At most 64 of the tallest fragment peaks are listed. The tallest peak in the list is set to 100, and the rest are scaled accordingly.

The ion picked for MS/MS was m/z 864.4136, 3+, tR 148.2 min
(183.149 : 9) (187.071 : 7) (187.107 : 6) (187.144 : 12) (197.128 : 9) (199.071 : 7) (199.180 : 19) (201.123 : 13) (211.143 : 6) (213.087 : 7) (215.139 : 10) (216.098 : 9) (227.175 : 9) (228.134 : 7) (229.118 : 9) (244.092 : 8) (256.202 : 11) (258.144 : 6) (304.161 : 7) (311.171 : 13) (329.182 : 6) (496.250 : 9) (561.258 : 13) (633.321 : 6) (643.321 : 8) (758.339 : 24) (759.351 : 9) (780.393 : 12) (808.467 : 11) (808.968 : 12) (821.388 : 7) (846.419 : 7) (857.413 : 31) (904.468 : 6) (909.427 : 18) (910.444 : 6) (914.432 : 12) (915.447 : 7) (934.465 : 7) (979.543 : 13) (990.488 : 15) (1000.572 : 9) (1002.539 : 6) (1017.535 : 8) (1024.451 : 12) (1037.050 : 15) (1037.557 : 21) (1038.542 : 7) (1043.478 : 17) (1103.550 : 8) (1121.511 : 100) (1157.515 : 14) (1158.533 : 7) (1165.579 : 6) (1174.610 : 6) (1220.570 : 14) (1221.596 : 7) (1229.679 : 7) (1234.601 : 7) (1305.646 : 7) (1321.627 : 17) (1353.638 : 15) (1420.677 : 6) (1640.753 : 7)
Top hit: H(cam)STIFDVGENLTVPDEFTVEER
Probability correct: 45%
Other possibilities: (cam)-HSTIFDVGENLTVPDEFTVEER [25%]
The peaks do not settle the modification site.
Observed mass: 2590.219 Da
Ions assigned (top candidate):
ion	m/z
int. GE	187.071
int. TI-CO	187.144
int. VP	197.128
int. TV	201.123
int. PD	213.087
int. TI	215.139
int. EN-CO	216.098
int. NL	228.134
int. VE	229.118
int. EN	244.092
y2	304.161
int. NLT-H2O	311.171
int. NLT	329.182
b4	496.250
y9^2	561.258
y5	633.321
b5	643.321
b6	758.339
y6	780.393
b7	857.413
y7	909.427
b8	914.432
y8	1024.451
b9	1043.478
y9	1121.511
b10	1157.515
y10	1220.570
y11	1321.627
b12-H2O	1353.638

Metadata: The specimen is from Mus musculus. Recorded for this sample: genotype: wild type. Enzyme: trypsin. Instrument: Q Exactive Plus, HCD.